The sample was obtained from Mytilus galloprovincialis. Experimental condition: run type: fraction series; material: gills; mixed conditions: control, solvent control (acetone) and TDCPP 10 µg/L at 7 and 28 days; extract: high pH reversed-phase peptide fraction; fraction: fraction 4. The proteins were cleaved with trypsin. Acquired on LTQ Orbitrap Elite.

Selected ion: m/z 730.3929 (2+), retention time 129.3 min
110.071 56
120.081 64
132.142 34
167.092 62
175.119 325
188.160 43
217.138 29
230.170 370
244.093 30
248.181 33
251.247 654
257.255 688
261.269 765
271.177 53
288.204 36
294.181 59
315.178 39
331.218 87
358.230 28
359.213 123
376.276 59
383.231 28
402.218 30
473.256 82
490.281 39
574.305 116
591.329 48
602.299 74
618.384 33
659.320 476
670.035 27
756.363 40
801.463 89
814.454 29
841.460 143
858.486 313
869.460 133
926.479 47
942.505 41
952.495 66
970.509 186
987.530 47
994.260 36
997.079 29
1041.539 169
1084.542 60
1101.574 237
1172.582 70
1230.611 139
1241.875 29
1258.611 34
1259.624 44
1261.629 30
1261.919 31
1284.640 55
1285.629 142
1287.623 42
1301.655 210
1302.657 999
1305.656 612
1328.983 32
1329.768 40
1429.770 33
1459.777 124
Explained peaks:
175.119: y1+
288.204: y2+
490.281: y4+
591.329: y5+
801.463: y7+
858.486: y8+
987.530: y9+
1101.574: y10+
359.213: b1+
473.256: b2+
602.299: b3+
659.320: b4+
869.460: b6+
970.509: b7+
1041.539: b8+
1172.582: b9+
271.177: y2-NH3+
402.218: y3-NH3+
841.460: y8-NH3+
1084.542: y10-NH3+
952.495: b7-H2O+
331.218: a1+
574.305: a3+
942.505: a7+
1459.777: precursor+
383.231: internal PLTA
230.170: whole tag
Peptide call: [TMT6plex]-ENEGPLTAMLR 99%
PTMs: a TMT 6/10/11-plex tag on the N-terminus
Formula: C59[13C]4H107N16[15N]O20S
Calculated monoisotopic mass: 1458.7704 Da
Precursor error: +0.6 ppm
Explained intensity: 40%
Organism: Mytilus galloprovincialis
Measured neutral mass: 1458.771 Da